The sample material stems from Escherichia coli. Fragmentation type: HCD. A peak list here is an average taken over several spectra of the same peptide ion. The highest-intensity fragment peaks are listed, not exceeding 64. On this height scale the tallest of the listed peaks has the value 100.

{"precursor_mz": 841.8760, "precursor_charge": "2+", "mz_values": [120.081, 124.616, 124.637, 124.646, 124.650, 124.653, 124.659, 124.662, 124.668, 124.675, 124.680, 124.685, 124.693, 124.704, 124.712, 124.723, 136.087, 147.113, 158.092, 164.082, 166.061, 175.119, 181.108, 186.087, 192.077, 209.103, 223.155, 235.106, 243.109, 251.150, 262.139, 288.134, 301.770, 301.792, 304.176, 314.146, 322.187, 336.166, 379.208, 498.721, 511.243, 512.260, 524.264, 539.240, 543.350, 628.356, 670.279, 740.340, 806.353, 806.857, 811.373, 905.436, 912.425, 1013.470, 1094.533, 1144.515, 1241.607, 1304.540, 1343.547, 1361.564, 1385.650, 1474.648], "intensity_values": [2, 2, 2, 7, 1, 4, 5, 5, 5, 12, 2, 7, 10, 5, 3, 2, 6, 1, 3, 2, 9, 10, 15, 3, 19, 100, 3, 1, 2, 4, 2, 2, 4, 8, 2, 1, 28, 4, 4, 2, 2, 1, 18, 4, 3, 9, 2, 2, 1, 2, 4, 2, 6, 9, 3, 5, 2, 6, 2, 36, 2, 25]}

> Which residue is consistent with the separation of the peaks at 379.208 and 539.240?
The spacing comes out at 160.032. That corresponds to cysteine (C) with carbamidomethylation, residue mass 160.031.

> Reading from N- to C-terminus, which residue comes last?
Arginine [R].

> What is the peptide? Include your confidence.
1. AHIGC[Carbamidomethyl]MTTATDAFMR (confidence 99%)

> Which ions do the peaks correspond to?
immonium F (120.081); y1-NH3 (158.092); y1 (175.119); a2 (181.108); b2 (209.103); int. HI-CO (223.155); int. HI (251.150); b3-H2O (304.176); b3 (322.187); b4 (379.208); y9-NH3++ (498.721); a5 (511.243); y4 (524.264); b5 (539.240); b6 (670.279); y6 (740.340); y14++ (806.353); y14++ isotope (806.857); y7 (811.373); y8 (912.425); y9 (1013.470); y10 (1144.515); y11 (1304.540); y12-H2O (1343.547); y12 (1361.564); y13 (1474.648)

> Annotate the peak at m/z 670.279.
The peak at m/z 670.279 is assigned to b6, which represents the first 6 residues (AHIGCM), charge 1+.

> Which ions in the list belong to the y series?
y1, y4, y6, y7, y8, y9, y10, y11, y12, y13 and y14.

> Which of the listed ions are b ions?
b2, b3, b4, b5 and b6.

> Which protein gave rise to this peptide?
Enterobactin synthase component B (entB, P0ADI4), residues 153 to 167.